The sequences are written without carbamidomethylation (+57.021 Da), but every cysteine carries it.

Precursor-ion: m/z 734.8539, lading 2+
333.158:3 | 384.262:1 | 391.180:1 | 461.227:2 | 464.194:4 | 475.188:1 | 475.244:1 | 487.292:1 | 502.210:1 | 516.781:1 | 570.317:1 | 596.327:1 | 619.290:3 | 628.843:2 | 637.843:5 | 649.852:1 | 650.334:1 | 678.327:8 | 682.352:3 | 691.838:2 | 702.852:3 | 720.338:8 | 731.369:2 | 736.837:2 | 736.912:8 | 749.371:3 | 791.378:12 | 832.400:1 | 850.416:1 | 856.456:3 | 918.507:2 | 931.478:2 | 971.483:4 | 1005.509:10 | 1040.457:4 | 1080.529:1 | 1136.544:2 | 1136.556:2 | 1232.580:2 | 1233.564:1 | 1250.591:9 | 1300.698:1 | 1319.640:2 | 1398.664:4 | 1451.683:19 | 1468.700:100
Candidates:
- AFNMK(hib)ATVEDEK [very likely]
Mods: hydroxyisobutyrylation on K5
Monoisotopic mass: 1467.6915 Da
Species: Mus musculus
Cleavage: one end was not made by the enzyme
Order not shown by the fragments: A1-F2, D10-K12
Ions assigned: y3 at 391.180, y5 at 619.290, y6 at 720.338, y7 at 791.378, y8 at 1005.509, y9 at 1136.556, y10 at 1250.591, b3 at 333.158, b4 at 464.194, b5 at 678.327, b6 at 749.371, b7 at 850.416, b8 2+ at 475.244, y4-H2O at 502.210, y10-H2O at 1232.580, y10-NH3 at 1233.564, b6-H2O at 731.369, b7-H2O at 832.400, b8-H2O at 931.478, a5 at 650.334, precursor at 1468.700

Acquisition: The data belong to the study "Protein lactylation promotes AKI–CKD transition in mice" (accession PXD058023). The sample is from Mus musculus. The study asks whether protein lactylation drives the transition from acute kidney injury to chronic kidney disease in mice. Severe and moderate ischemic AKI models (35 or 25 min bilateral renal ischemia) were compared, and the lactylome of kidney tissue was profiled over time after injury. The digesting enzyme was trypsin. Acquisition was done on timsTOF Pro. Multiply charged fragments may be listed at their singly charged m/z, since the data were charge-deconvoluted.